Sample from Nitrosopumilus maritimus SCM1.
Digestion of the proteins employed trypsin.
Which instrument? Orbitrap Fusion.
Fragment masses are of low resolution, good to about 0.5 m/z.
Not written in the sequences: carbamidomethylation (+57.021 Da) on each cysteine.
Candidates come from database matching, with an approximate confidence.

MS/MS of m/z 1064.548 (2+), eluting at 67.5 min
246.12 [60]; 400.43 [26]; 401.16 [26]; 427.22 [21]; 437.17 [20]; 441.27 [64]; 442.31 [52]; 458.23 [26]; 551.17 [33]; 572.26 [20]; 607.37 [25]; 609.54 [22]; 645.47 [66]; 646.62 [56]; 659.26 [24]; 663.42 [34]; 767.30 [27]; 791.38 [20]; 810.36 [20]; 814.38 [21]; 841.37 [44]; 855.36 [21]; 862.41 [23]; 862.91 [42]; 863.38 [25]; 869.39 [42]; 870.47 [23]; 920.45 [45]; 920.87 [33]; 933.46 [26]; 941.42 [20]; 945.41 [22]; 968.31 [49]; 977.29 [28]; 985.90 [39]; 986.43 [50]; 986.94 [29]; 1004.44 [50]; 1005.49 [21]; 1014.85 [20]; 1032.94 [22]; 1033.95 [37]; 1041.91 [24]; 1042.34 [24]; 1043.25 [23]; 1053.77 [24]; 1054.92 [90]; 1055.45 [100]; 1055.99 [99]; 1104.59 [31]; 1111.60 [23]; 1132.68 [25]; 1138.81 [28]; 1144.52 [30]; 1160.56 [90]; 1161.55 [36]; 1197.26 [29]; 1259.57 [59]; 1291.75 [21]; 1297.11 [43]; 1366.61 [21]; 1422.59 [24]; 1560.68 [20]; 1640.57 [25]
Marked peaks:
246.12 → y2 +AR
458.23 → y4 +PD
791.38 → y7 +GYI
862.41 → y8 +A
933.46 → y9 +A
1004.44 → y10 +A
1160.56 → y12 +GV
1259.57 → y13 +V
814.38 → y16++ +DDH
869.39 → b7
968.31 → b8 +V
841.37 → a7
1055.45 → precursor-H2O++
870.47 → b7 isotope
1005.49 → y10 isotope
1161.55 → y12 isotope
Ranked matches:
1. IFQIDDHVGVAAAGYIPDAR (prob. 0.99)
Mods: none
Bonds covered: 9 of 19
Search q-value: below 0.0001
Taxon: Nitrosopumilus maritimus
Order taken from the database: I1-I4, D5-H7, G9-V10, G14-I16, P17-D18, A19-R20